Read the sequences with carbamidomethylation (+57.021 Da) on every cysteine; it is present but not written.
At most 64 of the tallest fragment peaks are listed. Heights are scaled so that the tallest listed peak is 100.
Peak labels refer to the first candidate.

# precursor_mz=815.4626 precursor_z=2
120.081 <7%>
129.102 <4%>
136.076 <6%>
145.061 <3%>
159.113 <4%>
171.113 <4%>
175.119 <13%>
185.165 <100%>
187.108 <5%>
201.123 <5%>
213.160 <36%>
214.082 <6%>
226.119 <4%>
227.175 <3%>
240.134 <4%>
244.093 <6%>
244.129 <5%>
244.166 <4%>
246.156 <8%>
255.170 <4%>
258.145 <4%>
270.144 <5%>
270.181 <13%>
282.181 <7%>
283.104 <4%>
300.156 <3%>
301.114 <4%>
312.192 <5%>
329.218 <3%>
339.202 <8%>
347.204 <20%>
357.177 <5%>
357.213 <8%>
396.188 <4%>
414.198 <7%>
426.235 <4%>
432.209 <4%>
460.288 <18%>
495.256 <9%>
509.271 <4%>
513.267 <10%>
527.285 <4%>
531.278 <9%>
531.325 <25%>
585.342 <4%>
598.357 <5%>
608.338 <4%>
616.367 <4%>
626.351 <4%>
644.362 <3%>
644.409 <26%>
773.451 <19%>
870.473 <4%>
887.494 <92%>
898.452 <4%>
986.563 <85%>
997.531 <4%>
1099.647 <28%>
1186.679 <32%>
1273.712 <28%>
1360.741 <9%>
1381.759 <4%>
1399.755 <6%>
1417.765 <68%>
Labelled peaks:
a2 185.165
y8 887.494
y9 986.563
y14 1417.765
b2 213.160
y11 1186.679
y12 1273.712
y10 1099.647
y6 644.409
y5 531.325
y3 347.204
y7 773.451
y4 460.288
b3 270.181
y1 175.119
b6-H2O 513.267
y13 1360.741
b6 531.278
b4-H2O 339.202
b4 357.213
y2 246.156
internal NE 244.093
y14-H2O 1399.755
internal SL 201.123
internal NEL 357.177
y8-NH3 870.473
internal IGS 258.145
internal IG 171.113
b7-H2O 626.351
internal IGS-H2O 240.134
a7 616.367
b5-H2O 426.235
internal GS 145.061
b7 644.362
a4 329.218
Proposed sequence: VIGSSSLVNELALTAR (confidence 0.99)
Mods: none; Molecular formula: C70H124N20O24; Error: +0.6 ppm; Cleavages seen: 14 of 15; Organism: Dicentrarchus labrax; Measured neutral mass: 1628.911 Da; Residues whose order the peaks leave open: V1-I2

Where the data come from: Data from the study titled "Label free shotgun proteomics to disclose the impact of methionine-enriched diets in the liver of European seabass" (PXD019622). The sample analysed here came from Dicentrarchus labrax. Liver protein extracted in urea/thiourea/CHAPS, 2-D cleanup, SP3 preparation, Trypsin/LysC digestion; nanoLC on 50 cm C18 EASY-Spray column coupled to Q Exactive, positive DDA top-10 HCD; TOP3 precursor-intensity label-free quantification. The sample: material: liver; time: 85 days of feeding. The proteins were cleaved with trypsin. The experiment used Q Exactive as its mass spectrometer.